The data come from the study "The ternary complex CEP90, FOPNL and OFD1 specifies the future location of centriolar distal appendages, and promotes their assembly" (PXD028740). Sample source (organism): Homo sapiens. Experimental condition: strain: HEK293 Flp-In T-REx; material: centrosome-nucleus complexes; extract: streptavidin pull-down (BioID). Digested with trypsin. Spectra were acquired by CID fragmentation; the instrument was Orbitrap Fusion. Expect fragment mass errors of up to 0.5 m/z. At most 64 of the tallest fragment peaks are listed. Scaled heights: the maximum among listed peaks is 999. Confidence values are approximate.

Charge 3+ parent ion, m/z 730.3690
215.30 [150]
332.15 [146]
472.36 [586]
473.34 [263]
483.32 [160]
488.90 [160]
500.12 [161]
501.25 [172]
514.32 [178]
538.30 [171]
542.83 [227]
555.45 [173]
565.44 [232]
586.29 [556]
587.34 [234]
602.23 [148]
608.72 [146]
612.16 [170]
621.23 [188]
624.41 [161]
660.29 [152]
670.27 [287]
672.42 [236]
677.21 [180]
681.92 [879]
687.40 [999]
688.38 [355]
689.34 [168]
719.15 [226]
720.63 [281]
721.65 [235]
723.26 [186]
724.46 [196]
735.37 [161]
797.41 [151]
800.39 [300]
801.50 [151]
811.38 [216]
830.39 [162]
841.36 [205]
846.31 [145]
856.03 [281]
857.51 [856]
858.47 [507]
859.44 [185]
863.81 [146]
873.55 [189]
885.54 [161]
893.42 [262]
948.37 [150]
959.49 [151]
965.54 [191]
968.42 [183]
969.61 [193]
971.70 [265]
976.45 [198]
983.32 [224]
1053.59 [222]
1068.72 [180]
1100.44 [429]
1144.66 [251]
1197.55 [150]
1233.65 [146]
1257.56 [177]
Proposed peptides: {"SETTVESLELDQGLTNPSLR": 0.90}
Theoretical neutral mass: 2188.0859 Da; Error: -0.3 ppm; From protein: Chromodomain-helicase-DNA-binding protein 6 (CHD6, Q8TD26); Residues: 203-222; Protein's organism: Homo sapiens; Precursor neutral mass: 2188.085 Da; Order not shown by the fragments: S1-E9, D11-Q12, P17-R20
Fragment assignments: 472.36 (y4), 586.29 (y5), 587.34 (y5+i), 687.40 (y6), 688.38 (y6+i), 724.46 (p-H2O(3+)), 800.39 (y7), 801.50 (y7+i), 857.51 (y8), 858.47 (y8+i), 976.45 (b9), 1100.44 (y10)